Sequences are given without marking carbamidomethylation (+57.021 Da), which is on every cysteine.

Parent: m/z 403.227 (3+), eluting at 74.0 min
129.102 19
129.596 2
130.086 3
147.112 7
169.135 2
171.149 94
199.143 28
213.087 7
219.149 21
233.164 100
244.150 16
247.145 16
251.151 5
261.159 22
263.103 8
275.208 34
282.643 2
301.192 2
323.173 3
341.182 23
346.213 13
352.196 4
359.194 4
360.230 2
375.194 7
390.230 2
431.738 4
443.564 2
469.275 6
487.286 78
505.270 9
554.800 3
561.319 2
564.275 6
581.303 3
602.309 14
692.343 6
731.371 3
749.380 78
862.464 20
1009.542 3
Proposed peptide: VVFIFDPDKK
Certainty: high
Formula: C59H90N12O15; Bonds covered: 9 of 9; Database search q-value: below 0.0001; Residues whose order the peaks leave open: none
Annotation: y1-H2O at 129.102 | y2-NH3^2+ at 129.596 | y1-NH3 at 130.086 | y1 at 147.112 | a2 at 171.149 | b2 at 199.143 | internal DP at 213.087 | internal VF-CO at 219.149 | internal FI-CO at 233.164 | y4^2+ at 244.150 | internal VF at 247.145 | internal FI at 261.159 | internal FD at 263.103 | y2 at 275.208 | internal PDK at 341.182 | b3 at 346.213 | internal VFI at 360.230 | y6^2+ at 375.194 | y3 at 390.230 | y7^2+ at 431.738 | y4-H2O at 469.275 | y4 at 487.286 | y8^2+ at 505.270 | y9^2+ at 554.800 | y5 at 602.309 | y6-H2O at 731.371 | y6 at 749.380 | y7 at 862.464 | y8 at 1009.542

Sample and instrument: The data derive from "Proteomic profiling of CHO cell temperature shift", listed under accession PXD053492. The sample under study is from Cricetulus griseus. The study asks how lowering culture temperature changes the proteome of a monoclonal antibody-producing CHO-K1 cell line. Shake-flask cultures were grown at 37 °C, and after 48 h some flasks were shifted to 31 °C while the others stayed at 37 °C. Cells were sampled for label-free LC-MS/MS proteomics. Recorded for this sample: strain: CHO-K1 (monoclonal antibody producing); material: cells; medium: SFM-II; treatment: temperature shift to 31 °C. The enzyme used for digestion was trypsin. The measurements used Orbitrap Eclipse as the mass spectrometer and HCD for fragmentation.